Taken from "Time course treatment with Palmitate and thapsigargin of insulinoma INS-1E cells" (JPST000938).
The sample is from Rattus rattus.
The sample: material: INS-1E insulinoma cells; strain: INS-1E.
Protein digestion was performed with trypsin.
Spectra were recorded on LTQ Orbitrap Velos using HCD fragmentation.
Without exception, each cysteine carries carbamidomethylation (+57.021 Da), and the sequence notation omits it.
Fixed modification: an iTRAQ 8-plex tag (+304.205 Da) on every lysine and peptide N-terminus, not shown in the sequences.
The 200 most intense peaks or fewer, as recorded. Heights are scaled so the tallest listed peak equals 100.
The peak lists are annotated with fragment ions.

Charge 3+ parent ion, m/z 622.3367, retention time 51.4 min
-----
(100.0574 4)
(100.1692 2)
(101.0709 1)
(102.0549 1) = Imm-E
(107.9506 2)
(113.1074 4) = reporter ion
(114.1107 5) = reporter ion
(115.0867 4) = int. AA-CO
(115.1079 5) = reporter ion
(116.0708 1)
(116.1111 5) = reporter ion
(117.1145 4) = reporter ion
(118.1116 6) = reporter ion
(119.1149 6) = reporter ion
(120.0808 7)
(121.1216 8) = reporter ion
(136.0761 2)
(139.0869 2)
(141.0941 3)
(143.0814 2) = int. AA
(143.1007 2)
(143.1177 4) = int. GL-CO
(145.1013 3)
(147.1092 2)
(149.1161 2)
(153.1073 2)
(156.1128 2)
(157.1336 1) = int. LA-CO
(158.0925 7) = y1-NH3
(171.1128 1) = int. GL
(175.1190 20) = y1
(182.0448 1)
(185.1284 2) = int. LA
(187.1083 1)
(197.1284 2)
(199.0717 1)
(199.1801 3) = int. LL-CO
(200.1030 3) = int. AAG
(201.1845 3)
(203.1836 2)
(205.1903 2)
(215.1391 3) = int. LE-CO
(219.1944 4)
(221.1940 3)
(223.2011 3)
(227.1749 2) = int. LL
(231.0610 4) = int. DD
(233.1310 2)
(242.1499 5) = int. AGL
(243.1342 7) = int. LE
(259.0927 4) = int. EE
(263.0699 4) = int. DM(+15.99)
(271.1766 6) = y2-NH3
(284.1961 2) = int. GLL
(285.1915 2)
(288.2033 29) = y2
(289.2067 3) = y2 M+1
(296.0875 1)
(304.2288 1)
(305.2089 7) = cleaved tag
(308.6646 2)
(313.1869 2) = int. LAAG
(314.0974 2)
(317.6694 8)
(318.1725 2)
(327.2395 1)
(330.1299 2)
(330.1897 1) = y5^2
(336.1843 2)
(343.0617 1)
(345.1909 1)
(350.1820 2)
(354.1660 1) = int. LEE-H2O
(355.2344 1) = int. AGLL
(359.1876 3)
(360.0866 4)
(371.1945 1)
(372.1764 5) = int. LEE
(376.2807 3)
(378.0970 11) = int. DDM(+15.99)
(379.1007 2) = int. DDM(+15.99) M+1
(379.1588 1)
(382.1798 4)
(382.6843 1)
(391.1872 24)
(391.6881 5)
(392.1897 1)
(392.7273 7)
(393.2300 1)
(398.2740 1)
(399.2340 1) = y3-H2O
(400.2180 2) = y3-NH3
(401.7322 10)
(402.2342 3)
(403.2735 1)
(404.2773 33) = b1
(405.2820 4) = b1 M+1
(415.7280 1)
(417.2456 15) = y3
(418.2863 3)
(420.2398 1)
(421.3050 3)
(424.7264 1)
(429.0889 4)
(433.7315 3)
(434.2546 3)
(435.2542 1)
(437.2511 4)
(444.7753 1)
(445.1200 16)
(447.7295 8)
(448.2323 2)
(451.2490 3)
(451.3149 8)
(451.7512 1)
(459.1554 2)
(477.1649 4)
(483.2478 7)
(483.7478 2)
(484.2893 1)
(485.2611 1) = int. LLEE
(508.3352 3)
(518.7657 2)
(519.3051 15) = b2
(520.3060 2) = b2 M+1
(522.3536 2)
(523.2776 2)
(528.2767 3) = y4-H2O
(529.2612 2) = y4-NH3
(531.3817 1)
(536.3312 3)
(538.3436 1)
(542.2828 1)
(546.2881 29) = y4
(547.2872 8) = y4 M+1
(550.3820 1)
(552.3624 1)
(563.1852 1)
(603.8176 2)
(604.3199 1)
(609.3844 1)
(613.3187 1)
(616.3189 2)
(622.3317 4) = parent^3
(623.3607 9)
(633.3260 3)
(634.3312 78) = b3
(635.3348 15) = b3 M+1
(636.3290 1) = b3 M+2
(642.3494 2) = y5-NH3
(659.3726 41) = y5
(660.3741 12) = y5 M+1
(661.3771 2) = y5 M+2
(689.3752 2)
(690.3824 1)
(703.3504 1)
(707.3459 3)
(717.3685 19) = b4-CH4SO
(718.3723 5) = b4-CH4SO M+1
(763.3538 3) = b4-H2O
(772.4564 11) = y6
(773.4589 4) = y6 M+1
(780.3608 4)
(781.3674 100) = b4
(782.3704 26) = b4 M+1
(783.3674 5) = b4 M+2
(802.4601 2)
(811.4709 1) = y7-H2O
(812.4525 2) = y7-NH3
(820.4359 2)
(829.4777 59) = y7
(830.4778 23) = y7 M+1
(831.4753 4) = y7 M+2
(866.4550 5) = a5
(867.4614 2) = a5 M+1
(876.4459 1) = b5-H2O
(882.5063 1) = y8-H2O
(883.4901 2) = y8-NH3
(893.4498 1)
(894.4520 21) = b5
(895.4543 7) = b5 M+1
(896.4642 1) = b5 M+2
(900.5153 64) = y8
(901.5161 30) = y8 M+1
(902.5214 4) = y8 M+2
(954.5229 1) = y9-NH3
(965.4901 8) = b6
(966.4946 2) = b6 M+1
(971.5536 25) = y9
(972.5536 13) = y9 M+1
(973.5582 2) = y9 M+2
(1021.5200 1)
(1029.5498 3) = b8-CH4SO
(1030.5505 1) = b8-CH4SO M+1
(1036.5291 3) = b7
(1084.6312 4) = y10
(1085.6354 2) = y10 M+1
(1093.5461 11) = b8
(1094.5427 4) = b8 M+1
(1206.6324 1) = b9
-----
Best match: VDDM(+15.99)LAAGLLEELR (0.99)
Mods: oxidation on M4
Formula: C73[13C]7H137N20[15N]O27S
Monoisotopic mass: 1863.9919 Da
Share of listed intensity explained: 76%
From protein: tRNA dimethylallyltransferase (Trit1, D4A175)
Protein positions: 256-269
Neutral mass: 1863.988 Da
Stretches of unproven order: none